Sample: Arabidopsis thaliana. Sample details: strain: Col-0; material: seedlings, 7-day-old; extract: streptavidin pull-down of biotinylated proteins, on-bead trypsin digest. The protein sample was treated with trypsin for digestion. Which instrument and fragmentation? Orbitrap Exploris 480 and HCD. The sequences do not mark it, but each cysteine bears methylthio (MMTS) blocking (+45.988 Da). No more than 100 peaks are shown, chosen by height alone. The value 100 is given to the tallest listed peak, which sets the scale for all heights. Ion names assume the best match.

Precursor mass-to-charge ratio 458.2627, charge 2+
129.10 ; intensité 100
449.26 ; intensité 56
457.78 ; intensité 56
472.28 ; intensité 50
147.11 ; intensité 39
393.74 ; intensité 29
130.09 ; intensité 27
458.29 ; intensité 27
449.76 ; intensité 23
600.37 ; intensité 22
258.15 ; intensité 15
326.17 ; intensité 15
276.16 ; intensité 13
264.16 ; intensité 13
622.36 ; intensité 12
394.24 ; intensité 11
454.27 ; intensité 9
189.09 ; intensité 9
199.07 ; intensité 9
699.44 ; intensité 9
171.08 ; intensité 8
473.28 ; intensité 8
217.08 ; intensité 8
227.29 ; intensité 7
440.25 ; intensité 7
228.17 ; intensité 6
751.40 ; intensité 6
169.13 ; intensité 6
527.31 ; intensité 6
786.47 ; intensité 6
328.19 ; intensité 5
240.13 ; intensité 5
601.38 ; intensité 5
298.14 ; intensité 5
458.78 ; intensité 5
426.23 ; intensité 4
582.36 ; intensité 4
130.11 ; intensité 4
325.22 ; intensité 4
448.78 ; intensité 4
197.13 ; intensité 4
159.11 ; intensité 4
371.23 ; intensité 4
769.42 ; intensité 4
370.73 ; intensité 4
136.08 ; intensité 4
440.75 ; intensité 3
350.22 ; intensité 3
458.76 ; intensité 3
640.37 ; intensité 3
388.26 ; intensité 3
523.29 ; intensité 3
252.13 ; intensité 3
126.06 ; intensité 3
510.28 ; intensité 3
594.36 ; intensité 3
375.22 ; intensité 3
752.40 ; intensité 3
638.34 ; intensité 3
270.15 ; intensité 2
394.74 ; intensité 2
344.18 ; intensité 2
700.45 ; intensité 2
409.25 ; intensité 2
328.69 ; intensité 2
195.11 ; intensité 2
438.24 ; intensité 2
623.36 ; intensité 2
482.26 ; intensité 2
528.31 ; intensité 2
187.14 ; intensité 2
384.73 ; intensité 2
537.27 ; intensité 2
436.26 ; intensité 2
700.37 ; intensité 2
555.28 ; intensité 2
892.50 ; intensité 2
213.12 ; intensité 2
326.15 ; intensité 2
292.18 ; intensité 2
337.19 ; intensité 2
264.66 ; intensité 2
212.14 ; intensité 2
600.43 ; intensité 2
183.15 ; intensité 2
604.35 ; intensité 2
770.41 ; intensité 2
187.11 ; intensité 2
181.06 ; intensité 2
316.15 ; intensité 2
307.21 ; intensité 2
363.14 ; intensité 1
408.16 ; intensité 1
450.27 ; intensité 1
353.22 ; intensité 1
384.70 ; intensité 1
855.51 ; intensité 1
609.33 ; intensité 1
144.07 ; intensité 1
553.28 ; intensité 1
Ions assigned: [(147.11, "y1"), (276.16, "y2"), (375.22, "y3"), (472.28, "y4"), (600.37, "y5"), (699.44, "y6"), (350.22, "y6(2+)"), (786.47, "y7"), (393.74, "y7(2+)"), (217.08, "b2"), (316.15, "b3"), (640.37, "b6"), (769.42, "b7"), (129.10, "y1-H2O"), (130.09, "y1-NH3"), (258.15, "y2-H2O"), (454.27, "y4-H2O"), (582.36, "y5-H2O"), (292.18, "y5-NH3(2+)"), (384.73, "y7-H2O(2+)"), (199.07, "b2-H2O"), (298.14, "b3-H2O"), (426.23, "b4-H2O"), (523.29, "b5-H2O"), (622.36, "b6-H2O"), (751.40, "b7-H2O"), (189.09, "a2"), (449.26, "precursor-H2O(2+)"), (159.11, "internal-SV-CO"), (169.13, "internal-PV-CO"), (187.11, "internal-SV"), (197.13, "internal-PV"), (228.17, "internal-VK"), (325.22, "internal-VKP"), (326.17, "internal-PVE"), (130.11, "y1-H2O iso1"), (394.24, "y7(2+) iso1"), (394.74, "y7(2+) iso2"), (449.76, "precursor-H2O(2+) iso1"), (473.28, "y4 iso1"), (601.38, "y5 iso1"), (623.36, "b6-H2O iso1"), (700.45, "y6 iso1"), (752.40, "b7-H2O iso1"), (770.41, "b7 iso1")]
Proposed peptides: {"ESVKPVEK": "99%"}
Mods: none
Explained intensity: 70%